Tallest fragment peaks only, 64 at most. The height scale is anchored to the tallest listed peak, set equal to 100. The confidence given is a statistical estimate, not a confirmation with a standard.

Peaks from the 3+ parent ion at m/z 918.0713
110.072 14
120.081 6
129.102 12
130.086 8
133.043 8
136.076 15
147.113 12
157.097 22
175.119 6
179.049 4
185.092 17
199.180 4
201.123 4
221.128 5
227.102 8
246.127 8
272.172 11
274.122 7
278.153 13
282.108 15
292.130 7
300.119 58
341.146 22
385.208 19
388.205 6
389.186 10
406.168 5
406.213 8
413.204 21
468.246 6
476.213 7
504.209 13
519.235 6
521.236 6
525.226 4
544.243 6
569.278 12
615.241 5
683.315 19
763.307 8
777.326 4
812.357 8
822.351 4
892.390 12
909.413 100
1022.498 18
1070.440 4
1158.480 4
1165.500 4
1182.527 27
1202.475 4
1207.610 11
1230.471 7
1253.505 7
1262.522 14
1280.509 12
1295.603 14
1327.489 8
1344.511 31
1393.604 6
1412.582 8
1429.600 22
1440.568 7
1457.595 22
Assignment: PSDLMNM[Oxidation]QHC[Carbamidomethyl]NLLC[Carbamidomethyl]LPENYQMK, highly likely
Theoretical neutral mass: 2751.1947 Da; Bonds covered: 17 of 21; Order not shown by the fragments: P1-S2, N6-H9
Identified fragments: 110.072: imm H; 129.102: y1-H2O; 130.086: y1-NH3; 133.043: imm C(cam); 136.076: imm Y; 147.113: y1; 157.097: a2; 185.092: b2; 227.102: internal PE; 246.127: internal LC[Carbamidomethyl]-CO; 274.122: internal LC[Carbamidomethyl]; 278.153: y2; 282.108: b3-H2O; 292.130: internal YQ; 300.119: b3; 341.146: internal PEN; 385.208: a4; 389.186: y3-NH3; 406.213: y3; 413.204: b4; 504.209: internal PENY; 525.226: internal HC[Carbamidomethyl]NL; 544.243: b5; 569.278: y4; 683.315: y5; 763.307: internal PENYQM; 777.326: b13-NH3^2; 812.357: y6; 892.390: y7-NH3; 909.413: y7; 1022.498: y8; 1070.440: b9; 1165.500: y9-NH3; 1182.527: y9; 1202.475: a10; 1230.471: b10; 1280.509: b11-CH4SO; 1295.603: y10; 1327.489: b11-NH3; 1344.511: b11; 1393.604: b12-CH4SO; 1429.600: a12; 1440.568: b12-NH3; 1457.595: b12

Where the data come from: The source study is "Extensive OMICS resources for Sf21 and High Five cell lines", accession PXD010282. The study covers Spodoptera frugiperda and Trichoplusia ni. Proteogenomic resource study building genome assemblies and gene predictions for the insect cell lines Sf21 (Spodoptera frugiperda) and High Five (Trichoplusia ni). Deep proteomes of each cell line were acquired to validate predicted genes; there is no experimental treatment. The sample: strain: Sf21; material: cells; extract: tryptic peptides, high pH reversed-phase prefractionated; method: MaxQuant Andromeda peak list, HCD FTMS. The protein sample was treated with trypsin for digestion. Fragments with a clear isotope pattern were recalculated as singly charged ions.